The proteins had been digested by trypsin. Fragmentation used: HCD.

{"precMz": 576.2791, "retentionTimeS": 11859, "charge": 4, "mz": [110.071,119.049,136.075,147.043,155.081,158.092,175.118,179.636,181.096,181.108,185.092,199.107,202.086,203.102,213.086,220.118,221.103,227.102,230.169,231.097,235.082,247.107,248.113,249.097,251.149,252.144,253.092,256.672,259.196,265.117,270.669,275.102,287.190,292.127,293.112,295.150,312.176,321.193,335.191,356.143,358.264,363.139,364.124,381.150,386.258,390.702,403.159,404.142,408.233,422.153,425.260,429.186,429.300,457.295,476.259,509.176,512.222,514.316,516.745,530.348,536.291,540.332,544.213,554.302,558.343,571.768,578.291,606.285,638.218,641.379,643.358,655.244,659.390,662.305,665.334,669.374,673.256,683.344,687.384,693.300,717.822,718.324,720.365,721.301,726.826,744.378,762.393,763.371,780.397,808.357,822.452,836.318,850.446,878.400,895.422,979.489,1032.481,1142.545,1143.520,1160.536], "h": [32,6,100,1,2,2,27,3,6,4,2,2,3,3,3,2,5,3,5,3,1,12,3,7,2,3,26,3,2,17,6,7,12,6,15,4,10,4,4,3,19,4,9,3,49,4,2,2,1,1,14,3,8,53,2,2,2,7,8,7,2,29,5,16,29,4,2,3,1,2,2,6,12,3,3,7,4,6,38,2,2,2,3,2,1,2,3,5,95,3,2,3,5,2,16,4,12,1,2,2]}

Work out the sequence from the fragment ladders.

The neutral mass is 2301.087 Da for the 4+ precursor at m/z 576.2791.

y series, reading in from the C-terminus, initial value water plus a proton (19.018):
y1 175.118: +156.100 = R
y2 312.176: +137.058 = H
y3 425.260: +113.084 = L/I
y4 554.302: +129.042 = E
y5 683.344: +129.042 = E
y6 780.397: +97.053 = P
y7 895.422: +115.025 = D
y8 1032.481: +137.059 = H
y9 1160.536: +128.055 = Q
From the final y ion to the full peptide (MH+): 1141.56 = an unread stretch

b series, reading in from the N-terminus, initial value a proton (1.007):
b1 287.190: +286.183 = G with the terminal +229.16
b2 386.258: +99.068 = V
b3 457.295: +71.037 = A
b4 558.343: +101.048 = T
b5 687.384: +129.041 = E
b6 850.446: +163.062 = Y
b7 979.489: +129.043 = E
b8 1142.545: +163.056 = Y

Peptide match [+229.1629]-GVATEYEYQHDPEELHR; calc. mass 2301.086 Da. The masses do not tell L from I, so that choice is not read from the ladders.

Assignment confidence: near certain
Peaks accounted for: 175.118 y1; 312.176 y2; 425.260 y3; 554.302 y4; 683.344 y5; 780.397 y6; 390.702 y6++; 895.422 y7; 1032.481 y8; 516.745 y8++; 1160.536 y9; 662.305 y10++; 726.826 y11++; 808.357 y12++; 287.190 b1; 386.258 b2; 457.295 b3; 558.343 b4; 687.384 b5; 850.446 b6; 979.489 b7; 1142.545 b8; 158.092 y1-NH3; 295.150 y2-NH3; 408.233 y3-NH3; 536.291 y4-H2O; 665.334 y5-H2O; 762.393 y6-H2O; 763.371 y6-NH3; 878.400 y7-NH3; 1143.520 y9-NH3; 717.822 y11-H2O++; 540.332 b4-H2O; 669.374 b5-H2O; 259.196 a1; 358.264 a2; 429.300 a3; 530.348 a4; 659.390 a5; 822.452 a6; 571.768 parent-H2O++++; 185.092 int(DP-CO); 199.107 int(PE-CO); 203.102 int(TE-CO); 213.086 int(DP); 227.102 int(PE); 231.097 int(TE); 251.149 int(LH); 253.092 int(HD); 265.117 int(EY-CO); 275.102 int(EY-H2O); 292.127 int(YQ); 293.112 int(EY); 356.143 int(PEE); 381.150 int(QHD); 404.142 int(EYE-H2O); 422.153 int(EYE); 429.186 int(YQH); 544.213 int(YQHD); 606.285 int(PEELH); 110.071 imm H; 136.075 imm Y; 230.169 intact tag; 718.324 y11-H2O++ isotope